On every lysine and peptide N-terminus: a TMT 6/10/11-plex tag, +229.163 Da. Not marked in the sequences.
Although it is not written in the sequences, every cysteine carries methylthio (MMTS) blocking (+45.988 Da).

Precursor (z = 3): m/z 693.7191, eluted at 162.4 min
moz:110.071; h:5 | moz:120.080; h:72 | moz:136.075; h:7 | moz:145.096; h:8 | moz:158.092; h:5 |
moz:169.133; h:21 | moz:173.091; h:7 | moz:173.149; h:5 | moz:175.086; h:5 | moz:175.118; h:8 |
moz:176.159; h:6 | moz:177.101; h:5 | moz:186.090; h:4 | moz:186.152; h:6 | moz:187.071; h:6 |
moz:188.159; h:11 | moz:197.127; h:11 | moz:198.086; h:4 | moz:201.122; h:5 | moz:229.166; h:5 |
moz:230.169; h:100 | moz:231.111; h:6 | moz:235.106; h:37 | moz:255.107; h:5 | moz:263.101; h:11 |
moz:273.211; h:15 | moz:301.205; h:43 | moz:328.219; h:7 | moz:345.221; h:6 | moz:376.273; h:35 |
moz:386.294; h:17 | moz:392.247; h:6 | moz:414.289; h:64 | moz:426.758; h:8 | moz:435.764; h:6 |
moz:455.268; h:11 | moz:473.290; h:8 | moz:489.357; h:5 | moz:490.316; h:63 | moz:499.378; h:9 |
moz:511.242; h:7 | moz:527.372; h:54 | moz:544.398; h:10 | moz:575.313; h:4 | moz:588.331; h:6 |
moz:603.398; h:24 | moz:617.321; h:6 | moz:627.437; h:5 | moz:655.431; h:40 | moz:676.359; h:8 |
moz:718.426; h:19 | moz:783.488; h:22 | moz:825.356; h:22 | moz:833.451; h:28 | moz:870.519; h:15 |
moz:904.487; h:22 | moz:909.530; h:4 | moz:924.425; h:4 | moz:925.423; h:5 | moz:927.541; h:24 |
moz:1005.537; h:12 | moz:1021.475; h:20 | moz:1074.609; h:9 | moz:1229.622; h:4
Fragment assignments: 376.27 is y1; 490.32 is y2; 603.40 is y3; 718.43 is y4; 833.45 is y5; 904.49 is y6; 1005.54 is y7; 301.21 is b1; 414.29 is b2; 527.37 is b3; 655.43 is b4; 783.49 is b5; 870.52 is b6; 927.54 is b7; 1074.61 is b8; 473.29 is y2-NH3; 909.53 is b7-H2O; 273.21 is a1; 386.29 is a2; 499.38 is a3; 627.44 is a4; 145.10 is int TA-CO; 173.09 is int TA; 187.07 is int AD; 120.08 is F immonium; 230.17 is tag ion
Peptide candidates:
1. ALLQQSGFTADDINK (confident, 99%)
PTMs: only the fixed ones
Elemental formula: C86[13C]8H153N21[15N]2O29
Share of listed intensity explained: 70%
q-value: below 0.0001
Species: Rattus norvegicus
Measured neutral mass: 2078.135 Da

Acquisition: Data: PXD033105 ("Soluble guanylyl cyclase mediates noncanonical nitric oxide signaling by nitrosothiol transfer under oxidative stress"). Organisms in this study: Mus musculus and Rattus norvegicus. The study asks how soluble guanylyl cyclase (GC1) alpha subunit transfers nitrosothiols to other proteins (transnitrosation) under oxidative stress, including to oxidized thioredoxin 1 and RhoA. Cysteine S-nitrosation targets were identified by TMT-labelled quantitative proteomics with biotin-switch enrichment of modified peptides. Proteins digested with trypsin, TMT 10-plex labelled, pooled, high-pH RP fractionated; biotinylated (formerly S-nitrosated) peptides enriched by avidin affinity; nano-LC C18 on Orbitrap, data-dependent CID MS/MS. Protease: trypsin. Acquisition instrument: Q Exactive HF.